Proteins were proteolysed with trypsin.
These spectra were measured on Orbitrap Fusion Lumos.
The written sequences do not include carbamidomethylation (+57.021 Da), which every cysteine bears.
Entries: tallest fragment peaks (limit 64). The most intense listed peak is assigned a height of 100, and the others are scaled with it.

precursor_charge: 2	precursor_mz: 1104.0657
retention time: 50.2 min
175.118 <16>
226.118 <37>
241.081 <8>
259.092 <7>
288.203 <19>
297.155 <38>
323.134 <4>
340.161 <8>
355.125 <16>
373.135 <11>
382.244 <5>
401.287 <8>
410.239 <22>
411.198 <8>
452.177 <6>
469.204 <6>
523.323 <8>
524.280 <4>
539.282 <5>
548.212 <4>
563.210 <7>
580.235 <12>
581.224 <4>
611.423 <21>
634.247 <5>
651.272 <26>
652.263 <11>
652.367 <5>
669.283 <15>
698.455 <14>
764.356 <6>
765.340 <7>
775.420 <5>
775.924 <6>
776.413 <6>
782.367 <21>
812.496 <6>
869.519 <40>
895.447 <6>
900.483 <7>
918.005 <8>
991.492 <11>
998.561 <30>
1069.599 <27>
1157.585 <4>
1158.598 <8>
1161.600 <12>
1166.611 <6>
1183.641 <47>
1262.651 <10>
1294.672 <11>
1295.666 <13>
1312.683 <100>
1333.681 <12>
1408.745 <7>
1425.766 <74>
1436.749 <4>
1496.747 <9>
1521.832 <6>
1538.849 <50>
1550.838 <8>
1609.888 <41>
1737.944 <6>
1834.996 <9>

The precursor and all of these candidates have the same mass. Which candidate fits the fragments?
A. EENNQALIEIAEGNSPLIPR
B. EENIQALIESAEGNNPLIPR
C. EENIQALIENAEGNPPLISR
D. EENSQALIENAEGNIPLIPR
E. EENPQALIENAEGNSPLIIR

E (EENPQALIENAEGNSPLIIR). Count the b and y ions that match: 5 for A, 5 for B, 5 for C, 5 for D and 22 for E.

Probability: 99%
Assigned peaks:
mz,ion
175.12,y1
226.12,internal PQ
241.08,b2-H2O
259.09,b2
288.20,y2
297.16,internal PQA
340.16,internal NPQ
355.13,b3-H2O
373.14,b3
401.29,y3
410.24,internal PQAL
411.20,internal NPQA
452.18,b4-H2O
469.20,internal ENPQ
523.32,internal PQALI
580.24,b5-H2O
581.22,b5-NH3
611.42,y5
651.27,b6-H2O
652.37,internal PQALIE
669.28,b6
698.46,y6
764.36,b7-H2O
765.34,b7-NH3
782.37,b7
812.50,y7
869.52,y8
895.45,b8
918.01,y17++
998.56,y9
1069.60,y10
1166.61,y11-NH3
1183.64,y11
1294.67,y12-H2O
1295.67,y12-NH3
1312.68,y12
1408.75,y13-NH3
1425.77,y13
1521.83,y14-NH3
1538.85,y14
1609.89,y15
1737.94,y16
1835.00,y17
Another precursor seems to contribute: SMSENYYATGLSAGIQSSWR [z=2] - y9 991.49, y11 1161.60, y12 1262.65, y13 1333.68, y14 1496.75